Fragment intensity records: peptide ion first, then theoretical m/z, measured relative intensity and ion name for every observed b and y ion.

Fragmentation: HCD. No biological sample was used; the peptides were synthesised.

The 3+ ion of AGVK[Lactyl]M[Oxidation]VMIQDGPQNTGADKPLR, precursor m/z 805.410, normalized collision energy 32
129.066 : 7 b2, 175.119 : 45 y1, 228.134 : 9 b3, 288.203 : 3 y2, 350.211 : 3 y6++,
378.722 : 4 y7++, 385.256 : 30 y3, 428.250 : 26 b4, 429.246 : 7 y8++, 459.743 : 1 b8++,
486.267 : 4 y9++, 513.351 : 22 y4, 550.296 : 4 y10++, 575.286 : 11 b5, 598.823 : 7 y11++,
627.333 : 27 y12++, 674.354 : 18 b6, 684.847 : 7 y13++, 699.415 : 3 y6, 748.876 : 22 y14++,
756.436 : 23 y7, 805.418 : 1000 y15++, 857.484 : 18 y8, 870.939 : 17 y16++, 918.479 : 5 b8,
920.473 : 19 y17++, 971.527 : 32 y9, 993.990 : 4 y18++, 1015.488 : 2 b19++, 1046.537 : 3 b9,
1094.048 : 10 y19++, 1099.585 : 1 y10, 1143.583 : 11 y20++, 1161.564 : 1 b10, 1196.638 : 2 y11,
1218.586 : 6 b11, 1253.660 : 8 y12, 1315.638 : 7 b12, 1368.687 : 9 y13, 1496.745 : 2 y14,
1609.829 : 3 y15, 1740.870 : 1 y16

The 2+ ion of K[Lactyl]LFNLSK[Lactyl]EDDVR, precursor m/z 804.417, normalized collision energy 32
175.119 : 678 y1, 274.187 : 675 y2, 314.207 : 519 b2, 388.221 : 28 b6++, 389.214 : 212 y3,
461.276 : 1000 b3, 504.241 : 128 y4, 575.319 : 130 b4, 610.314 : 16 b9++, 633.284 : 249 y5,
688.403 : 143 b5, 775.435 : 12 b6, 833.400 : 102 y6, 920.432 : 924 y7, 1033.516 : 342 y8,
1104.594 : 27 b8, 1147.559 : 425 y9, 1294.627 : 776 y10, 1334.647 : 66 b10

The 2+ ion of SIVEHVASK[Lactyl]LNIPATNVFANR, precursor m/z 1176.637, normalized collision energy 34
175.119 : 417 y1, 201.123 : 132 b2, 507.267 : 136 y4, 566.293 : 584 b5, 665.362 : 429 b6,
665.367 : 429 y12++, 720.379 : 79 y6, 736.399 : 260 b7, 823.431 : 129 b8, 989.516 : 1000 y9,
1023.547 : 171 b9, 1102.600 : 182 y10, 1136.631 : 150 b10, 1216.643 : 394 y11, 1250.674 : 226 b11,
1329.727 : 433 y12, 1363.758 : 194 b12, 1529.844 : 147 y13, 1616.875 : 241 y14, 1687.913 : 529 y15,
1786.981 : 189 y16

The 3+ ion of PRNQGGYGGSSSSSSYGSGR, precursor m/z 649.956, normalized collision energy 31
175.119 : 71 y1, 232.140 : 58 y2, 254.161 : 105 b2, 270.132 : 25 y5++, 305.656 : 40 b6++,
313.648 : 12 y6++, 319.172 : 110 y3, 357.164 : 11 y7++, 368.204 : 41 b3, 376.194 : 690 y4,
387.188 : 53 b7++, 400.680 : 19 y8++, 415.699 : 87 b8++, 444.210 : 104 b9++, 487.726 : 175 b10++,
496.263 : 74 b4, 531.242 : 42 b11++, 539.257 : 636 y5, 553.284 : 70 b5, 559.739 : 13 y12++,
574.758 : 43 b12++, 588.250 : 21 y13++, 610.306 : 316 b6, 618.274 : 43 b13++, 626.289 : 815 y6,
669.781 : 25 y14++, 705.306 : 12 b15++, 713.321 : 849 y7, 773.369 : 292 b7, 800.353 : 802 y8,
830.390 : 192 b8, 887.375 : 1000 b19++, 887.385 : 1000 y9, 925.904 : 19 y19++, 974.417 : 549 y10,
1061.449 : 187 y11, 1061.476 : 187 b11, 1118.471 : 126 y12, 1148.508 : 45 b12, 1175.492 : 132 y13,
1235.540 : 8 b13, 1338.556 : 4 y14, 1395.577 : 7 y15, 1409.604 : 4 b15

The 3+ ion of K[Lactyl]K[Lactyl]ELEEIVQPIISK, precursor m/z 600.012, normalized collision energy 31
147.113 : 71 y1, 201.123 : 78 b2++, 234.145 : 197 y2, 279.186 : 26 y5++, 343.216 : 47 y6++,
347.229 : 269 y3, 386.708 : 35 b5++, 401.239 : 186 b2, 451.229 : 123 b6++, 460.313 : 87 y4,
507.771 : 26 b7++, 530.282 : 152 b3, 557.306 : 35 b8++, 557.366 : 1000 y5, 578.335 : 37 y10++,
643.366 : 198 b4, 669.861 : 19 b10++, 685.424 : 214 y6, 726.403 : 27 b11++, 772.409 : 246 b5,
782.945 : 12 b12++, 784.493 : 341 y7, 799.456 : 44 y13++, 897.577 : 91 y8, 901.451 : 471 b6,
1014.535 : 159 b7, 1026.619 : 14 y9, 1113.604 : 2 b8, 1241.662 : 11 b9

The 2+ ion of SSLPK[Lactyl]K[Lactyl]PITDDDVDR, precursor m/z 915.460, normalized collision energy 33
175.071 : 20 b2, 175.119 : 128 y1, 288.155 : 12 b3, 290.146 : 16 y2, 385.208 : 13 b4,
389.214 : 68 y3, 498.292 : 322 b8++, 504.241 : 61 y4, 585.324 : 31 b5, 619.268 : 73 y5,
623.302 : 24 y10++, 723.360 : 11 y11++, 734.295 : 28 y6, 771.886 : 215 y12++, 785.440 : 12 b6,
828.428 : 16 y13++, 835.343 : 83 y7, 948.427 : 51 y8, 1045.480 : 1000 y9, 1245.596 : 213 y10,
1445.712 : 38 y11, 1542.765 : 148 y12

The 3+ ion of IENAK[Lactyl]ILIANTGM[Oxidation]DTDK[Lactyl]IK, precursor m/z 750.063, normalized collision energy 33
147.113 : 496 y1, 243.134 : 535 b2, 260.197 : 194 y2, 314.669 : 41 b5++, 357.177 : 308 b3,
371.211 : 92 b6++, 427.753 : 84 b7++, 428.214 : 254 b4, 460.313 : 394 y3, 469.729 : 61 y7++,
484.295 : 51 b8++, 548.763 : 128 y9++, 575.340 : 252 y4, 605.785 : 36 y10++, 627.359 : 26 b11++,
628.330 : 780 b5, 641.303 : 53 y11++, 676.388 : 504 y5, 741.414 : 968 b6, 791.415 : 714 y6,
854.498 : 639 b7, 938.450 : 319 y7, 967.582 : 125 b8, 995.471 : 1000 y8, 1038.619 : 45 b9,
1096.519 : 450 y9, 1210.562 : 394 y10, 1281.599 : 405 y11, 1394.683 : 133 y12, 1507.767 : 64 y13